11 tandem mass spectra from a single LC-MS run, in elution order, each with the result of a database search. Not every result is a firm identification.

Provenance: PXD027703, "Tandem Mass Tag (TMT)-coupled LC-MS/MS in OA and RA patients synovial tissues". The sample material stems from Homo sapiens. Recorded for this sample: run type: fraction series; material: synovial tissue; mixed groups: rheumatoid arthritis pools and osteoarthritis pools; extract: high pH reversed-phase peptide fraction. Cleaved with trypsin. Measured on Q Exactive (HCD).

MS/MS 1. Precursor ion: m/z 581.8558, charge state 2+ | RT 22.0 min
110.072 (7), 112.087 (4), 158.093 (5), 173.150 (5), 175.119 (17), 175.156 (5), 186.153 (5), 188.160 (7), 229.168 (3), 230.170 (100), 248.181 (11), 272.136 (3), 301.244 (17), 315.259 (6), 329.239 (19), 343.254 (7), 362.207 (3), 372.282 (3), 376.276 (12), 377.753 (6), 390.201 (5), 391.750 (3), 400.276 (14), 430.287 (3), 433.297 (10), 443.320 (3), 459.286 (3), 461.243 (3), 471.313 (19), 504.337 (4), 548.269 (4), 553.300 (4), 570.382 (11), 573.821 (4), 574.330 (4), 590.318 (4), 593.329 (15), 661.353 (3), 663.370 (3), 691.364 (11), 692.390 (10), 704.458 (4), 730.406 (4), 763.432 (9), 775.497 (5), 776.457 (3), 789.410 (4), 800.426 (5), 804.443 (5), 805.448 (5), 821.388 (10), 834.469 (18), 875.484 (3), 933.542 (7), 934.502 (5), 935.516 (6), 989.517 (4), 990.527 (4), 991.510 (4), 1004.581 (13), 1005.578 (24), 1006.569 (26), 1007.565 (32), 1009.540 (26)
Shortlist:
1. [+229.1629]-VAAVC[+57.0215]GK[+229.1629] (high)
Annotated peaks: 230.170 is tag ion, 301.244 is a1+, 329.239 is b1+, 372.282 is a2+, 376.276 is y1+, 400.276 is b2+, 433.297 is y2+, 443.320 is a3+, 471.313 is b3+, 570.382 is b4+, 593.329 is y3+, 692.390 is y4+, 730.406 is b5+, 763.432 is y5+, 834.469 is y6+

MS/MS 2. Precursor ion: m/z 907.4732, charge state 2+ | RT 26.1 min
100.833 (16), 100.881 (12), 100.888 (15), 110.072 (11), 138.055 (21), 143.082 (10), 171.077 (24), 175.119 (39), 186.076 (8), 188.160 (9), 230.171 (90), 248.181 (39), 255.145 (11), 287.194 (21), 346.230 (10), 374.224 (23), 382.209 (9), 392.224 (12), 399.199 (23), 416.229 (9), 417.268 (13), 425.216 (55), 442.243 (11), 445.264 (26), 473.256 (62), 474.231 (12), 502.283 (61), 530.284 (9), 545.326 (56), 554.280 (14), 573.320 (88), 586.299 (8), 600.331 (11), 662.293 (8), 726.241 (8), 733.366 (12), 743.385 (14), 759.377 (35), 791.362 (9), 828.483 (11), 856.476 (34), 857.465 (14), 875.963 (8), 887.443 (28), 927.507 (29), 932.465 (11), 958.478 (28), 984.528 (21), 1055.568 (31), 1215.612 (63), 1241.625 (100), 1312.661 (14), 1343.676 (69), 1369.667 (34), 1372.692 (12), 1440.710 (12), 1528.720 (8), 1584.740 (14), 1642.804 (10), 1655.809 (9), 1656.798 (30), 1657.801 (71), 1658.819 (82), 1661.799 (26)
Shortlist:
1. [+229.1629]-GSAGAP[+15.9949]GIAGAP[+15.9949]GFP[+15.9949]GPR (medium)
Annotated peaks: 143.082 is P[+15.9949]G-CO internal, 171.077 is P[+15.9949]G internal, 175.119 is y1+, 230.171 is tag ion, 255.145 is y2-NH3+, 287.194 is b1+, 346.230 is a2+, 374.224 is b2+, 417.268 is a3+, 425.216 is y4-NH3+, 442.243 is y4+, 445.264 is b3+, 502.283 is b4+, 545.326 is a5+, 573.320 is b5+, 743.385 is b7+, 759.377 is y7+, 828.483 is a8+, 856.476 is b8+, 887.443 is y9+, 927.507 is b9+, 958.478 is y10+, 984.528 is b10+, 1055.568 is b11+, 1241.625 is y13+, 1312.661 is y14+, 1369.667 is y15+, 1372.692 is b14+, 1440.710 is y16+

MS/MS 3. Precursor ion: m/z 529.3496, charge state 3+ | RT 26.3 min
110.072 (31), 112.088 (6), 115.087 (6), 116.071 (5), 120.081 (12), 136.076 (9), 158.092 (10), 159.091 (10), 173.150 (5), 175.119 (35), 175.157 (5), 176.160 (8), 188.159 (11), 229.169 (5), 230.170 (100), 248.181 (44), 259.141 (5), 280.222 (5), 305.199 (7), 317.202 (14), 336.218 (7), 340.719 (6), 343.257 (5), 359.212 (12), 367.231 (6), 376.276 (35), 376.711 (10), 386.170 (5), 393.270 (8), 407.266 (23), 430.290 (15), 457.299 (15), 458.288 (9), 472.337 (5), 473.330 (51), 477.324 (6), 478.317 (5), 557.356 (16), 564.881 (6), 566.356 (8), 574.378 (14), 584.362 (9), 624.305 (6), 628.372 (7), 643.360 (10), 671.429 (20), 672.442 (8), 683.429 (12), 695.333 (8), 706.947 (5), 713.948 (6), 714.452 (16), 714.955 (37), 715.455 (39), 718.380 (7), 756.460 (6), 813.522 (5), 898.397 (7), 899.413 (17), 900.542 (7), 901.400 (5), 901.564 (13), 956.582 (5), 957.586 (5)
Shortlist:
1. [+229.1629]-K[+229.1629]PEVPPTK[+229.1629] via the M+3 peak (low)
2. [+229.1629]-EVANLK[+229.1629]PK[+229.1629] (very low)
The fragments do not clearly separate these candidates.
Annotated peaks, taking the likeliest candidate: 230.170 is tag ion, 336.218 is y4++, 376.276 is y1+, 407.266 is b3++, 477.324 is y2+, 557.356 is y3-NH3+, 574.378 is y3+, 671.429 is y4+, 813.522 is b3+

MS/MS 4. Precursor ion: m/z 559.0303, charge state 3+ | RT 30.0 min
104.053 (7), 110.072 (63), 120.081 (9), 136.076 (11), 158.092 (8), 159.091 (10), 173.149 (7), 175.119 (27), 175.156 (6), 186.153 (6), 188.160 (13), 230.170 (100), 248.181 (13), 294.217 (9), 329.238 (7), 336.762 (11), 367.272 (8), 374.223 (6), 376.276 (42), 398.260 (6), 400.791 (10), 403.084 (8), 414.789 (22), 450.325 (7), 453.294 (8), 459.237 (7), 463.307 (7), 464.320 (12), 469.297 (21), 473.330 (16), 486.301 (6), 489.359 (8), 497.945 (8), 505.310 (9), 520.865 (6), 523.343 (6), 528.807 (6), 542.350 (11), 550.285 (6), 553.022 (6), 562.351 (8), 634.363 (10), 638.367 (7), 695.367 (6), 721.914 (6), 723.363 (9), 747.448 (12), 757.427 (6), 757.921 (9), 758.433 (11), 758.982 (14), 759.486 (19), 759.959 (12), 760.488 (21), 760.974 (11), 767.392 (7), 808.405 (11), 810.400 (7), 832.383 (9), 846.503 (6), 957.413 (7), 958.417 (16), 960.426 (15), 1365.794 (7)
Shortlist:
1. [+229.1629]-K[+229.1629]IQVLEEK[+229.1629] via the M+1 peak (high)
Annotated peaks: 230.170 is tag ion, 294.217 is b1++, 374.223 is y4++, 376.276 is y1+, 414.789 is b3++, 464.320 is b4++, 505.310 is y2+, 520.865 is b5++, 553.022 is precursor-NH3+++, 634.363 is y3+, 747.448 is y4+, 846.503 is y5+

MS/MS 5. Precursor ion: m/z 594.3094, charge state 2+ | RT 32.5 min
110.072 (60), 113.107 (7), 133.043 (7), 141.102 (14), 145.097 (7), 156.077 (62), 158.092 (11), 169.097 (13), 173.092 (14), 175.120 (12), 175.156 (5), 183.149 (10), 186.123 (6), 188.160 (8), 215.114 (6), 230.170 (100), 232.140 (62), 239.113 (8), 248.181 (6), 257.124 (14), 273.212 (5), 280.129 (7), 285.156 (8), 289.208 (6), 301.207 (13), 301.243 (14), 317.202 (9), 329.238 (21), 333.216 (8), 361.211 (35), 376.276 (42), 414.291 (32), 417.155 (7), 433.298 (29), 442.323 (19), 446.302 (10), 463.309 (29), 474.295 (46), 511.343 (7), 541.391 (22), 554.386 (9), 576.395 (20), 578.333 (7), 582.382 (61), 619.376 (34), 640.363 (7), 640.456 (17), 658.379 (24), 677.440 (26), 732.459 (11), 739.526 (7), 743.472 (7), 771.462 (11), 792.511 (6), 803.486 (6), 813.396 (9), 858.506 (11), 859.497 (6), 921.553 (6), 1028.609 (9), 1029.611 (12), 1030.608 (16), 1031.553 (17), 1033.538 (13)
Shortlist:
1. [+229.1629]-MIPSLC[+57.0215]TH (high)
Annotated peaks: 110.072 is imm. H, 133.043 is imm. C(cam), 156.077 is y1+, 230.170 is tag ion, 239.113 is y2-H2O+, 257.124 is y2+, 333.216 is a1+, 361.211 is b1+, 417.155 is y3+, 446.302 is a2+, 474.295 is b2+, 640.363 is b4-H2O+, 658.379 is b4+, 743.472 is a5+, 771.462 is b5+

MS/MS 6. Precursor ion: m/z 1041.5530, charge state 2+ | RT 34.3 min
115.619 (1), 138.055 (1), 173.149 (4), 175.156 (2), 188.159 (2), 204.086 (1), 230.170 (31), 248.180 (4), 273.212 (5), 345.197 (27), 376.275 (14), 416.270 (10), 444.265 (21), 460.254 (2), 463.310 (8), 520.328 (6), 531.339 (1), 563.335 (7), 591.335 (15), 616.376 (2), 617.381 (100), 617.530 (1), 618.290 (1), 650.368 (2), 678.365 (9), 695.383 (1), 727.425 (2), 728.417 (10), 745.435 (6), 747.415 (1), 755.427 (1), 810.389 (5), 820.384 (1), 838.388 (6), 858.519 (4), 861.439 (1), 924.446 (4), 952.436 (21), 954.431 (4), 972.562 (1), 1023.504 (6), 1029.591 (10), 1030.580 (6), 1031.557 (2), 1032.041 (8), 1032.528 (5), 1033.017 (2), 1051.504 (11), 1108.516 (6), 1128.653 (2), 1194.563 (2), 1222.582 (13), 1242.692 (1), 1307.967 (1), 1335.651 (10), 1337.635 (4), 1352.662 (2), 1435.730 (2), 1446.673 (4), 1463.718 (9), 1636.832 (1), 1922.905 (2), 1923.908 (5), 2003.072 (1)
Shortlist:
1. [+229.1629]-DVFSC[+57.0215]NVGNLQPGSK[+229.1629] via the M+2 peak (high)
Annotated peaks: 230.170 is tag ion, 345.197 is b1+, 376.275 is y1+, 416.270 is a2+, 444.265 is b2+, 463.310 is y2+, 520.328 is y3+, 563.335 is a3+, 591.335 is b3+, 617.381 is y4+, 650.368 is a4+, 678.365 is b4+, 727.425 is y5-H2O+, 728.417 is y5-NH3+, 745.435 is y5+, 820.384 is b5-H2O+, 838.388 is b5+, 858.519 is y6+, 924.446 is a6+, 952.436 is b6+, 972.562 is y7+, 1023.504 is a7+, 1029.591 is y8+, 1031.557 is precursor-H2O++, 1032.041 is precursor-NH3++, 1051.504 is b7+, 1108.516 is b8+, 1128.653 is y9+, 1222.582 is b9+, 1242.692 is y10+, 1335.651 is b10+, 1446.673 is b11-NH3+, 1463.718 is b11+, 1636.832 is y13+

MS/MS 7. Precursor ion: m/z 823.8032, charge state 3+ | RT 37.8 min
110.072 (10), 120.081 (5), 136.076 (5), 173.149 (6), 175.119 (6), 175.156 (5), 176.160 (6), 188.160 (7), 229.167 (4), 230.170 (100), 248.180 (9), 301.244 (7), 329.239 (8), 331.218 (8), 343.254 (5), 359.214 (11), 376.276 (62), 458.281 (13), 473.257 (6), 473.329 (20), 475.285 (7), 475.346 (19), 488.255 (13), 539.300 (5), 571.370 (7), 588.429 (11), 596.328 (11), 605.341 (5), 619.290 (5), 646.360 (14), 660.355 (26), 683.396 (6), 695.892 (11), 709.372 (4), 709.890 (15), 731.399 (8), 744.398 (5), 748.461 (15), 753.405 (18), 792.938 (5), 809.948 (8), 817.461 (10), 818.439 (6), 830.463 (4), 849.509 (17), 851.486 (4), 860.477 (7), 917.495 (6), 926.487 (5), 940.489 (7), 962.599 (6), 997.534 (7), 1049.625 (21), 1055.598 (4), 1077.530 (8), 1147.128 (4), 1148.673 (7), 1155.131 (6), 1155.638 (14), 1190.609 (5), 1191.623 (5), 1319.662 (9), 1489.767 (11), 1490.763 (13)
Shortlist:
1. [+229.1629]-EEMTK[+229.1629]NQVSLTC[+57.0215]LVK[+229.1629] via the M+2 peak (high)
Annotated peaks: 230.170 is tag ion, 331.218 is a1+, 359.214 is b1+, 376.276 is y1+, 475.346 is y2+, 488.255 is b2+, 539.300 is b5++, 588.429 is y3+, 596.328 is b6++, 619.290 is b3+, 660.355 is b7++, 695.892 is y10++, 709.890 is b8++, 744.398 is b9-H2O++, 748.461 is y4+, 753.405 is b9++, 809.948 is b10++, 817.461 is precursor-NH3+++, 849.509 is y5+, 860.477 is b11++, 940.489 is b12++, 962.599 is y6+, 1049.625 is y7+

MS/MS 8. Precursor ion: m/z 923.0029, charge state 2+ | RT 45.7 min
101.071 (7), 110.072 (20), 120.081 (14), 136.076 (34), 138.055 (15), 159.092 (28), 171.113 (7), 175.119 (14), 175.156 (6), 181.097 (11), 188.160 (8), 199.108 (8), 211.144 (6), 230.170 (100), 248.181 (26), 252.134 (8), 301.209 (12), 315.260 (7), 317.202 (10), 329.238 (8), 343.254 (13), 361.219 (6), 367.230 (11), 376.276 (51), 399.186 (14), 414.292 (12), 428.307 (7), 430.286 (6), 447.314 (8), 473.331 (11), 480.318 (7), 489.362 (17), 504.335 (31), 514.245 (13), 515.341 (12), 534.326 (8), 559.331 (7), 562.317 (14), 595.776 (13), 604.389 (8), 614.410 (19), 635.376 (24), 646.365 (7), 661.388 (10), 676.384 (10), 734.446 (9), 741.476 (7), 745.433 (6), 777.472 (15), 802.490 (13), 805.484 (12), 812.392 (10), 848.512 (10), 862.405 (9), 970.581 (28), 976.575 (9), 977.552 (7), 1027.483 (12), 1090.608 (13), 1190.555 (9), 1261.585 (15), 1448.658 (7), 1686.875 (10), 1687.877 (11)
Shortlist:
1. [+229.1629]-SLESVYSLYPTLSR via the M+1 peak (medium)
2. [+229.1629]-AILVDLEPGTMDSVR (very low)
The fragments do not clearly separate these candidates.
Annotated peaks, taking the likeliest candidate: 136.076 is imm. Y, 175.119 is y1+, 230.170 is tag ion, 317.202 is b1+, 430.286 is b2+, 559.331 is b3+, 646.365 is b4+, 745.433 is b5+, 1090.608 is b8-H2O+

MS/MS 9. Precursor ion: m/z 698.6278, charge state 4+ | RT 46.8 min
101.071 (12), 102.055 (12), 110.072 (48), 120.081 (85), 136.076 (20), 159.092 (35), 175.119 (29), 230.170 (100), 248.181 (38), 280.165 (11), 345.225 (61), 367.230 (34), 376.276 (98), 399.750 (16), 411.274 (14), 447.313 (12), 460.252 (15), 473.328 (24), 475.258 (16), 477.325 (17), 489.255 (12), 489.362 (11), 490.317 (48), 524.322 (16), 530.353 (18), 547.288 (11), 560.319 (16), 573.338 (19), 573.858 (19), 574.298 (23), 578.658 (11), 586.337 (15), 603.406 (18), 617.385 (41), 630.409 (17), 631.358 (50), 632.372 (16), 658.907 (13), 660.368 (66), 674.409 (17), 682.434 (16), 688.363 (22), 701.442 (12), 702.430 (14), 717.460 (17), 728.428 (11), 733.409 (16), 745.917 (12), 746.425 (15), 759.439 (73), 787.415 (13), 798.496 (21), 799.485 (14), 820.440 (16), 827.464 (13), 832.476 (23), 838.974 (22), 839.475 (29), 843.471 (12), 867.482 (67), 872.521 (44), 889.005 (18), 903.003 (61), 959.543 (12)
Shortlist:
1. [+229.1629]-VSGSAPISVGWFQDGNEIVSGPK[+229.1629] via the M+2 peak (medium)
2. [+229.1629]-VSGSAPISVGWFQDGN[+0.9840]EIVSGPK[+229.1629] via the M+1 peak (very low)
Deamidation and a 13C precursor both add about 1 Da.
Annotated peaks, taking the likeliest candidate: 101.071 is imm. Q, 102.055 is imm. E, 120.081 is imm. F, 159.092 is imm. W, 230.170 is tag ion, 376.276 is y1+, 473.328 is y2+, 530.353 is y3+, 560.319 is b4+, 617.385 is y4+, 631.358 is b5+, 728.428 is b6+

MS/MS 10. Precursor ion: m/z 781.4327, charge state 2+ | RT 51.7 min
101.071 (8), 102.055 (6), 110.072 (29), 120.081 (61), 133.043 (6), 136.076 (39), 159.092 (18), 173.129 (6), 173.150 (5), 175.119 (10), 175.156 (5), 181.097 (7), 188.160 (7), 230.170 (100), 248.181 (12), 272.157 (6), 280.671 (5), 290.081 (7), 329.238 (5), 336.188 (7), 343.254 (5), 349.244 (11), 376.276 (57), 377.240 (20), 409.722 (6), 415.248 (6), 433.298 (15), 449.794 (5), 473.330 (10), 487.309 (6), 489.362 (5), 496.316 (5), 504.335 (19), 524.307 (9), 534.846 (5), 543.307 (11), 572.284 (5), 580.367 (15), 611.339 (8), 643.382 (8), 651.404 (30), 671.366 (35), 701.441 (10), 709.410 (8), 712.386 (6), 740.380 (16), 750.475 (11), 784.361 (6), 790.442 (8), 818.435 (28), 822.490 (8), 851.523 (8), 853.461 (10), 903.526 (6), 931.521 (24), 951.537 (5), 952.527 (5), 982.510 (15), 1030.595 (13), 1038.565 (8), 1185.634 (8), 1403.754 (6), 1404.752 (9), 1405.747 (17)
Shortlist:
1. [+229.1629]-FFSELEFGK[+229.1629] (fairly high)
Annotated peaks: 102.055 is imm. E, 120.081 is imm. F, 230.170 is tag ion, 349.244 is a1+, 376.276 is y1+, 377.240 is b1+, 433.298 is y2+, 496.316 is a2+, 524.307 is b2+, 580.367 is y3+, 611.339 is b3+, 709.410 is y4+, 712.386 is a4+, 740.380 is b4+, 822.490 is y5+, 853.461 is b5+, 951.537 is y6+, 982.510 is b6+, 1038.565 is y7+, 1185.634 is y8+

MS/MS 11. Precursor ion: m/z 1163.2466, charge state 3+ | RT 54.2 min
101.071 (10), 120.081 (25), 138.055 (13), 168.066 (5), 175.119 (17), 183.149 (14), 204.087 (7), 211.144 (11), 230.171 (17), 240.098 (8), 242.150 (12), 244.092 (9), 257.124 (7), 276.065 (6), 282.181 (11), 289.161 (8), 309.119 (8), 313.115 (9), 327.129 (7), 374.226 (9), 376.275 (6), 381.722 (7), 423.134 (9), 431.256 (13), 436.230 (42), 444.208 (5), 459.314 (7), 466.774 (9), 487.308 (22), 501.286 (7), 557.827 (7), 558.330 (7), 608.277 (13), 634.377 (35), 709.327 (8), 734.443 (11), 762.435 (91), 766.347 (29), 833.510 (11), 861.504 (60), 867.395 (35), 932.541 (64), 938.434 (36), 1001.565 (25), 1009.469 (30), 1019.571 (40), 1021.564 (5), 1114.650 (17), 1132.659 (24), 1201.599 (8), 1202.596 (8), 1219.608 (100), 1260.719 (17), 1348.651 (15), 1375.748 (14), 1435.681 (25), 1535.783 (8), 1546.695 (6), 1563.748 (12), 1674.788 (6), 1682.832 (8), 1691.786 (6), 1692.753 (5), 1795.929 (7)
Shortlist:
1. [+229.1629]-GSLFQVASLQDC[+57.0215]FLQQSEPLAATGTGDFNR via the M+1 peak (high)
Annotated peaks: 101.071 is imm. Q, 120.081 is imm. F, 175.119 is y1+, 183.149 is PL-CO internal, 211.144 is PL internal, 230.171 is tag ion, 242.150 is LQ internal, 244.092 is QD internal, 257.124 is QQ internal, 276.065 is DC[+57.0215] internal, 282.181 is PLA internal, 289.161 is y2+, 374.226 is b2+, 423.134 is DC[+57.0215]F internal, 436.230 is y3+, 444.208 is SLQD internal, 459.314 is a3+, 487.308 is b3+, 608.277 is y5+, 634.377 is b4+, 709.327 is y6+, 734.443 is a5+, 762.435 is b5+, 766.347 is y7+, 833.510 is a6+, 861.504 is b6+, 867.395 is y8+, 932.541 is b7+, 938.434 is y9+, 1001.565 is b8-H2O+, 1009.469 is y10+, 1019.571 is b8+, 1114.650 is b9-H2O+, 1132.659 is b9+, 1201.599 is y12-H2O+, 1202.596 is y12-H2O+ iso1, 1219.608 is y12+, 1260.719 is b10+, 1348.651 is y13+, 1375.748 is b11+, 1435.681 is y14+, 1535.783 is b12+, 1563.748 is y15+, 1674.788 is y16-NH3+, 1682.832 is b13+, 1691.786 is y16+, 1795.929 is b14+